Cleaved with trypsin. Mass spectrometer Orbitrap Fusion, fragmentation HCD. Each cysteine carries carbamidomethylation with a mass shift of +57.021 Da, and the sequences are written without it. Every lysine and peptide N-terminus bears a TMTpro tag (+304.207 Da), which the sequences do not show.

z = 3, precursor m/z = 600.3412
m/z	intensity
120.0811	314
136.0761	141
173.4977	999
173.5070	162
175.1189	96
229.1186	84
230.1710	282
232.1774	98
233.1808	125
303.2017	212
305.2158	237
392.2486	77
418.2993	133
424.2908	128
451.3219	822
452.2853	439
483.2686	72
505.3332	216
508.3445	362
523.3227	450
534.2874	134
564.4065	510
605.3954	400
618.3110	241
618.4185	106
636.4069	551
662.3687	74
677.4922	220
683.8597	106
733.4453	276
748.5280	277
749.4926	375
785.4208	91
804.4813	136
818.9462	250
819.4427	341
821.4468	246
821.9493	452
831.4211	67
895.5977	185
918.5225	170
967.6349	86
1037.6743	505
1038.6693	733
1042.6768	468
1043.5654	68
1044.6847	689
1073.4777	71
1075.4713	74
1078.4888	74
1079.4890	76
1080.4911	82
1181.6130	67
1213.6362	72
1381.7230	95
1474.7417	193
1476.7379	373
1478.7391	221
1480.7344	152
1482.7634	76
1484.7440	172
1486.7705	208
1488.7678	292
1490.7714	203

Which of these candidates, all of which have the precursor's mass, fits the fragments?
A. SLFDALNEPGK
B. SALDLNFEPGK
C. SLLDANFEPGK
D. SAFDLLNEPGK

Choose C, SLLDANFEPGK.

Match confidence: 0.90
Interpreted peaks:
ion	m/z
imm. F	120.0811
y3++	303.2017
whole tag	305.2158
b1+	392.2486
y1+	451.3219
b2+	505.3332
y2+	508.3445
y3+	605.3954
b3+	618.4185
b4+	733.4453
b5+	804.4813
b6+	918.5225
y8+	1181.6130